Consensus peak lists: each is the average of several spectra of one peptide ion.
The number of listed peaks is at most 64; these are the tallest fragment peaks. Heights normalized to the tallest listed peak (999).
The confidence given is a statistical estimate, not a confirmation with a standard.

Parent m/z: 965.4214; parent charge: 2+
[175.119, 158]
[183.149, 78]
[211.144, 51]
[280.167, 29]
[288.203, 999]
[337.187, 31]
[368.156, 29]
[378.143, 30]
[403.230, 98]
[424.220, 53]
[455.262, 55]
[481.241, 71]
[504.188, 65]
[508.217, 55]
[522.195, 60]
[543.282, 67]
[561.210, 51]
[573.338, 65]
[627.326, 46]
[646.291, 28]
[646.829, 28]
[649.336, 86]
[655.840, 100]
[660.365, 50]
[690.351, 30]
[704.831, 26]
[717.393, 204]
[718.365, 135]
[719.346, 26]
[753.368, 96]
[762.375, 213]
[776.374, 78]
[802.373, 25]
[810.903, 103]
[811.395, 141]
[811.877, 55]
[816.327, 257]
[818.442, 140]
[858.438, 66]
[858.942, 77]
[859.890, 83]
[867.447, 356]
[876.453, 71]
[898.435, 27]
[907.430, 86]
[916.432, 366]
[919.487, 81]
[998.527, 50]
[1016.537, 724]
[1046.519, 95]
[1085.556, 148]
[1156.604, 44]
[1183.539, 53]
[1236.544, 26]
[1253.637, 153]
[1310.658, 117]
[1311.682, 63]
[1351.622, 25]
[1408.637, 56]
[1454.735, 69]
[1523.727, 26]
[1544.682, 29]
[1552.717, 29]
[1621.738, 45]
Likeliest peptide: LPS[Phospho]GSGPAS[Phospho]PTTGSAVDIR - secure
Modified residues: phosphorylation on S3 and phosphorylation on S9 | Calculated mass: 1928.8282 Da | Share of listed intensity explained: 72% | Bond coverage: 14 of 18 | Residues whose order the peaks leave open: L1-P2, G4-S5, P7-A8, A15-V16
Peak labels: 175.119 = y1; 183.149 = a2; 211.144 = b2; 280.167 = b3-H3PO4; 288.203 = y2; 337.187 = b4-H3PO4; 378.143 = b3; 403.230 = y3; 424.220 = b5-H3PO4; 481.241 = b6-H3PO4; 504.188 = b5-H2O; 522.195 = b5; 543.282 = y11-H3PO4²⁺; 561.210 = b6-H2O; 573.338 = y5; 627.326 = y13-H3PO4²⁺; 649.336 = b8-H3PO4; 655.840 = y14-H3PO4²⁺; 660.365 = y6; 704.831 = y14²⁺; 717.393 = y7; 816.327 = b9-H3PO4; 818.442 = y8; 859.890 = y18-H3PO4²⁺; 916.432 = p-H3PO4²⁺; 919.487 = y9; 998.527 = y10-H2O; 1016.537 = y10; 1085.556 = y11-H3PO4; 1156.604 = y12-H3PO4; 1183.539 = y11; 1236.544 = y12-H2O; 1253.637 = y13-H3PO4; 1310.658 = y14-H3PO4; 1311.682 = y14-H3PO4 iso1; 1351.622 = y13; 1408.637 = y14; 1454.735 = y16-H3PO4; 1544.682 = b17-H3PO4; 1552.717 = y16; 1621.738 = y17-H3PO4

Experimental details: Organism of origin: Mus musculus. Tandem mass spectra were obtained by HCD.